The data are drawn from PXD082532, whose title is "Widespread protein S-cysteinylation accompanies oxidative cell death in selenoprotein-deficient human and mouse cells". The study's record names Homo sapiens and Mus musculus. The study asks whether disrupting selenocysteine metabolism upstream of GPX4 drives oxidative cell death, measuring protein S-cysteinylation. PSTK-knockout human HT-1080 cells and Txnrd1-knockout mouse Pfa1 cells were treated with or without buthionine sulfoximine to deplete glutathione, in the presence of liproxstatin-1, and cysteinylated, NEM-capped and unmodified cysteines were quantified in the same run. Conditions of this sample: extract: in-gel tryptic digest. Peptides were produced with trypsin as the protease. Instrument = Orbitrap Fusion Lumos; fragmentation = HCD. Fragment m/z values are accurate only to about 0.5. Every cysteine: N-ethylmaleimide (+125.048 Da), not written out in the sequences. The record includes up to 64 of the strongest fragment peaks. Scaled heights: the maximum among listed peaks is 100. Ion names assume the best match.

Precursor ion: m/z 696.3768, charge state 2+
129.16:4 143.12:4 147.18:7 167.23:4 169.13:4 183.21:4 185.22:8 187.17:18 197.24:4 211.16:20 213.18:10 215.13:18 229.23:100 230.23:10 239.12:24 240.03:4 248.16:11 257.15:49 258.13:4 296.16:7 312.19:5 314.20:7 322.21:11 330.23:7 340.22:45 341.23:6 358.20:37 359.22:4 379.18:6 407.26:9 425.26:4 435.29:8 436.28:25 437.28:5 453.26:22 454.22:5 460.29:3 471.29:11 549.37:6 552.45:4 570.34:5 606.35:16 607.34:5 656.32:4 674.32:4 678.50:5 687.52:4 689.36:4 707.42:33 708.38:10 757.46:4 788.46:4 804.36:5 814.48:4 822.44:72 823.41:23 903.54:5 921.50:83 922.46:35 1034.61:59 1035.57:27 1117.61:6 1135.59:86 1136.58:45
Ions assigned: y1-H2O at 129.16; y1 at 147.18; a2 at 229.23; b2-H2O at 239.12; y2 at 248.16; b2 at 257.15; a3 at 330.23; b3-H2O at 340.22; b3 at 358.20; b3 isotope at 359.22; y3 at 379.18; y4 at 436.28; y4 isotope at 437.28; b4-H2O at 453.26; b4-H2O isotope at 454.22; b4 at 471.29; y5 at 549.37; b5-H2O at 552.45; b5 at 570.34; y6 at 606.35; y6 isotope at 607.34; precursor-H2O++ at 687.52; y7-H2O at 689.36; y7 at 707.42; y7 isotope at 708.38; y8-H2O at 804.36; y8 at 822.44; y8 isotope at 823.41; y9-H2O at 903.54; y9 at 921.50; y9 isotope at 922.46; y10 at 1034.61; y10 isotope at 1035.57; y11-H2O at 1117.61; y11 at 1135.59; y11 isotope at 1136.58
Peptide call: [+42.0106]-TLTIVDTGIGMTK
Certainty: 0.40
Alternative assignments: [+42.0106]-TLTLVDTGIGMTK (confidence 0.40)
Leucine and isoleucine cannot be told apart here.